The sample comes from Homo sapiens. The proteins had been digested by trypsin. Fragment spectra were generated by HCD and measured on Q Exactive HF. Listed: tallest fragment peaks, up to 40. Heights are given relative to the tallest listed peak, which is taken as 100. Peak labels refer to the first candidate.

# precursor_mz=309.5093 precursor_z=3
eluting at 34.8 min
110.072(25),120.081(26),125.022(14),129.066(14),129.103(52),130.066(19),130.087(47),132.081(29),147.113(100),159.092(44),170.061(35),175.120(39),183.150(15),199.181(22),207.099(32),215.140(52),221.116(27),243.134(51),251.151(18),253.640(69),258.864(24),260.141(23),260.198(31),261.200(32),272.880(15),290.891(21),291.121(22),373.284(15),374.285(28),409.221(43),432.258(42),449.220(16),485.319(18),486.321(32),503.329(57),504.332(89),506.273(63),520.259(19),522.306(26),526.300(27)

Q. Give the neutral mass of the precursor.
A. It is 925.506 Da, since (m/z − 1.00728) × 3 gives that value.

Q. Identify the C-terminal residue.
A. K (lysine).

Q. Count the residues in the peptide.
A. Residue count: 7.

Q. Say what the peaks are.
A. y1 +K = 147.113 | y4 +LHE = 526.300 | b2 +LT = 215.140 | y1-H2O = 129.103 | y1-NH3 = 130.087 | y2-NH3++ = 130.066 | Imm-H = 110.072 | Imm-W = 159.092

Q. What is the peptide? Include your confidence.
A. {"LTWLHEK": 0.85}